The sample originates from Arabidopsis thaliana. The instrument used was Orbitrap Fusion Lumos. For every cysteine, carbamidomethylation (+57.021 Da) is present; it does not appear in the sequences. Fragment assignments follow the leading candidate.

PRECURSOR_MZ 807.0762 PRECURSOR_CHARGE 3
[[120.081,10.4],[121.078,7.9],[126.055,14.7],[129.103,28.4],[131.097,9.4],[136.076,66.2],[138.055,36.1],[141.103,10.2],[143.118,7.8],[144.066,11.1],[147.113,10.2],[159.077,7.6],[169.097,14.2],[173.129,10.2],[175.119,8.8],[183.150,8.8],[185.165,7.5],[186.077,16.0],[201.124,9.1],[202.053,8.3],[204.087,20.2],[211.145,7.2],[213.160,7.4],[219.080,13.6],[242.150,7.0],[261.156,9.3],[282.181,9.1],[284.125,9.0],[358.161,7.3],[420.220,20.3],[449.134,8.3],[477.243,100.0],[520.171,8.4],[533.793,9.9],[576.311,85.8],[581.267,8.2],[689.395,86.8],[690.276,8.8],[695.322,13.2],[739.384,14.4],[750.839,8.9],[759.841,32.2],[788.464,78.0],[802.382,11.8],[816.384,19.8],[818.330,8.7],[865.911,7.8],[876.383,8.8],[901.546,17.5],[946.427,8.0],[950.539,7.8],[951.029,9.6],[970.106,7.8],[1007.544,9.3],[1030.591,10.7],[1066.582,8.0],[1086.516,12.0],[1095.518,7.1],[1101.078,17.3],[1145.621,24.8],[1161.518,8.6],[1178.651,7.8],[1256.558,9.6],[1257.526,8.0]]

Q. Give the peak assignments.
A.
175.119 → y1+
420.220 → y4+
477.243 → y5+
576.311 → y6+
689.395 → y7+
788.464 → y8+
901.546 → y9+
1030.591 → y10+
1145.621 → y11+
1101.078 → y21++
219.080 → b2+
449.134 → b4+
520.171 → b5+
690.276 → b7+
818.330 → b8+
946.427 → b9+
1161.518 → b11+
581.267 → b11++
695.322 → b13++
759.841 → b14++
816.384 → b15++
865.911 → b16++
750.839 → b14-H2O++
185.165 → internal IV-CO
213.160 → internal IV
242.150 → internal LQ
358.161 → internal IDE

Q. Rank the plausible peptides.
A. AM[+15.9949]DDAGLQKSQIDEIVLVGGSTR
Confidence in the match: secure

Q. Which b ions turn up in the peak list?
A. b2, b4, b5, b7, b8, b9, b11, b13, b14, b15 and b16.

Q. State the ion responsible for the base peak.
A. The peak at m/z 477.243 is y5+: the last 5 residues (GGSTR), charge 1+.

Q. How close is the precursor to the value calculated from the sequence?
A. Using the theoretical m/z of 807.0760, one obtains an error of +0.3 ppm.